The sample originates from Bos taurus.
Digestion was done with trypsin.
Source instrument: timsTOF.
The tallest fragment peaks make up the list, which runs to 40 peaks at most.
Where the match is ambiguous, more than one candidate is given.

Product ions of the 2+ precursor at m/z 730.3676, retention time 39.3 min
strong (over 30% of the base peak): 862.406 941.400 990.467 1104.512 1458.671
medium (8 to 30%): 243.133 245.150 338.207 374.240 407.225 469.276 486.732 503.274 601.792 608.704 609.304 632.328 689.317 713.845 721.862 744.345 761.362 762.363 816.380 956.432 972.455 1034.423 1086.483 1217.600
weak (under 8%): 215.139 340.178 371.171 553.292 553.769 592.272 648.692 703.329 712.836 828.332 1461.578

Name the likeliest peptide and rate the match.
ELLNQTEEEINK, very high, 99%

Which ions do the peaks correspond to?
y3 at 374.240 | y4 at 503.274 | y5 at 632.328 | y6 at 761.362 | y7 at 862.406 | y8 at 990.467 | y9 at 1104.512 | y10 at 1217.600 | y10++ at 609.304 | b2 at 243.133 | b9 at 1086.483 | y6-NH3 at 744.345 | y8-H2O at 972.455 | y8-H2O++ at 486.732 | b3-H2O at 338.207 | a2 at 215.139 | p-NH3++ at 721.862 | int LLNQ at 469.276

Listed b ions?
b2 and b9.

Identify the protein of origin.
Kinetochore protein NDC80 (NDC80, E1BF82), residues 463 to 474.